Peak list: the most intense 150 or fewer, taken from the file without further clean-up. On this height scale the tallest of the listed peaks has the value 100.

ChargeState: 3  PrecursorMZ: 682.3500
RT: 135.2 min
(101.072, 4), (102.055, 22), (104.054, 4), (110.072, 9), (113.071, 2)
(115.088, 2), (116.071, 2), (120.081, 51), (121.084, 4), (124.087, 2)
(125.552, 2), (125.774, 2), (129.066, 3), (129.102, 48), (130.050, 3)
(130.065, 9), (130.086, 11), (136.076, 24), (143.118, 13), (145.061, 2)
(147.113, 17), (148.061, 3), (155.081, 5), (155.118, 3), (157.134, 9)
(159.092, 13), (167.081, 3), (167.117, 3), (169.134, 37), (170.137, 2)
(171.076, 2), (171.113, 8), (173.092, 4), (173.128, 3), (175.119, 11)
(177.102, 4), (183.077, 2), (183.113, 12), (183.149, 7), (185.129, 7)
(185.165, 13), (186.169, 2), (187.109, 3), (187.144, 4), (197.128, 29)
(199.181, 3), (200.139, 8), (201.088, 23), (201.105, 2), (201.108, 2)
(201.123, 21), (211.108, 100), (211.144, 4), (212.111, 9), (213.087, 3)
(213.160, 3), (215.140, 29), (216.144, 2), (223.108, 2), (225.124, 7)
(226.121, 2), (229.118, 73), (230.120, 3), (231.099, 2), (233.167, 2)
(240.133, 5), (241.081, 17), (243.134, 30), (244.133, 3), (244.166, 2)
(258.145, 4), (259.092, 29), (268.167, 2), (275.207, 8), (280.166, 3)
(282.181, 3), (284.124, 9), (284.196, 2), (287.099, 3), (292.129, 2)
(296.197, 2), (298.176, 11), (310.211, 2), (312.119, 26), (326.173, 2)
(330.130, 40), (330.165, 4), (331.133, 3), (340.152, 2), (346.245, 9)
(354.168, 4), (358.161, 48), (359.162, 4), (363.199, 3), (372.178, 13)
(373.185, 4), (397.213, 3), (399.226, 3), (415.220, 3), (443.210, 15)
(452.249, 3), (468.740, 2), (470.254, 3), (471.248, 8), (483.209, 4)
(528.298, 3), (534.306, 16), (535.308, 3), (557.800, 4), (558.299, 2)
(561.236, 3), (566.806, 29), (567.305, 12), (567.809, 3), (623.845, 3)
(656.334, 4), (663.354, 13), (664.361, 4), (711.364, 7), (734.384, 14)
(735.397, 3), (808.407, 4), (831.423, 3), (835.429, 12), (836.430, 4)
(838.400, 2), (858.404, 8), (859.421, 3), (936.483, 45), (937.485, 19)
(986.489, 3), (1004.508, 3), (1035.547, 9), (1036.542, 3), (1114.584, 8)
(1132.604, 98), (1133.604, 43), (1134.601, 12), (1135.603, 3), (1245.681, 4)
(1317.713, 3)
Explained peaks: 147.113 y1+ +K, 275.207 y2+ +K, 346.245 y3+ +A, 534.306 y5+ +GM, 663.354 y6+ +E, 734.384 y7+ +A, 835.429 y8+ +T, 936.483 y9+ +T, 468.740 y9++, 1035.547 y10+ +V, 1132.604 y11+ +P, 566.806 y11++, 1245.681 y12+ +L, 130.050 b1+ +[Acetyl]-S, 229.118 b2+ +V, 358.161 b3+ +E, 471.248 b4+ +L, 129.102 y1-H2O+, 130.086 y1-NH3+, 1114.584 y11-H2O+, 557.800 y11-H2O++, 211.108 b2-H2O+, 340.152 b3-H2O+, 102.055 a1+, 201.123 a2+, 330.165 a3+, 155.081 int. TA-H2O, 157.134 int. AL-CO, 169.134 int. PV-CO, 173.092 int. TA, 183.077 int. EA-H2O, 183.149 int. LP-CO, 185.129 int. AL, 197.128 int. PV, 200.139 int. AK, 201.088 int. EA, 211.144 int. LP, 215.140 int. EL-CO, 225.124 int. EL-H2O, 231.099 int. EE-CO, 241.081 int. EE-H2O, 243.134 int. EL, 259.092 int. EE, 280.166 int. PVT-H2O, 282.181 int. ALP, 298.176 int. PVT, 310.211 int. LPV, 312.119 int. EEA-H2O, 330.130 int. EEA, 354.168 int. ELE-H2O, 372.178 int. ELE, 399.226 int. PVTT, 443.210 int. LEEA, 104.054 imm(M), 170.137 int. PV-CO iso1, 212.111 b2-H2O+ iso1, 216.144 int. EL-CO iso1, 230.120 b2+ iso1, 331.133 int. EEA iso1, 359.162 b3+ iso1, 535.308 y5+ iso1, 558.299 y11-H2O++ iso1, 567.305 y11++ iso1, 567.809 y11++ iso2, 664.361 y6+ iso1, 836.430 y8+ iso1, 937.485 y9+ iso1, 1036.542 y10+ iso1, 1133.604 y11+ iso1, 1134.601 y11+ iso2, 1135.603 y11+ iso3
Suggested sequence: [Acetyl]-SVELEEALPVTTAEGMAKK (confidence 99%)
PTMs: acetylation on the N-terminus; Elemental formula: C88H149N21O32S; Calculated mass: 2044.0398 Da; Mass error: -5.7 ppm; Matched intensity: 76%; Backbone bonds with an ion: 15 of 18; Protein: Histone H1.10 (H1-10, Q92522); Position in protein: 2-20; Protein's organism: Homo sapiens

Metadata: The sample was obtained from Homo sapiens. The sample: material: peripheral blood mononuclear cells; treatment: inflammatory stimulation; extract: nuclear proteins; method: Q Exactive LC-MS/MS. The protease used was trypsin. The method of fragmentation was HCD.